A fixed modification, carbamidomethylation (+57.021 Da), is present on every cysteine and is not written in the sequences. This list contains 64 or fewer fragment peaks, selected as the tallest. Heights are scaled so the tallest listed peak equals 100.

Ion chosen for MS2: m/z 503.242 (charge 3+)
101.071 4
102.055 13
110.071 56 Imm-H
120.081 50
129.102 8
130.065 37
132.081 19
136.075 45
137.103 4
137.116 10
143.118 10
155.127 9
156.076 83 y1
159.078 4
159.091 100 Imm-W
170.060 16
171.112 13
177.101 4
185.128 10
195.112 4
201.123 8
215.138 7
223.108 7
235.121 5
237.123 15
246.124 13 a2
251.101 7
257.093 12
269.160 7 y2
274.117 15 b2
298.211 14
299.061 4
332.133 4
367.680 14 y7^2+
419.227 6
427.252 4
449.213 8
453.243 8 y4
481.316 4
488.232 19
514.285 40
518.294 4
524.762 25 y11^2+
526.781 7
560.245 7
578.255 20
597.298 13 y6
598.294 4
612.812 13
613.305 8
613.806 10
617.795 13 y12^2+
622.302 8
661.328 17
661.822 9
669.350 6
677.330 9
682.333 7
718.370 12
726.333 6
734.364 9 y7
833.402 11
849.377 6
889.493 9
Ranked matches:
1. WSWGGSLHGSPSIH - confident, 99%
Elemental formula: C69H94N20O19
Calculated monoisotopic mass: 1506.7004 Da
Share of listed intensity explained: 38%
Protein match: Ensconsin (MAP7, Q14244)
Species: Homo sapiens

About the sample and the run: The sample material stems from Homo sapiens. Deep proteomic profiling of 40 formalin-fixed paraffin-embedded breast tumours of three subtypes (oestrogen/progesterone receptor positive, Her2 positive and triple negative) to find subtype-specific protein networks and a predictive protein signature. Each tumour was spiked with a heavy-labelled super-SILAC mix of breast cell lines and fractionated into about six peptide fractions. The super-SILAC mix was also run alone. Sample details: material: breast tumour tissue (FFPE) spiked with super-SILAC mix. Dissociation method: HCD.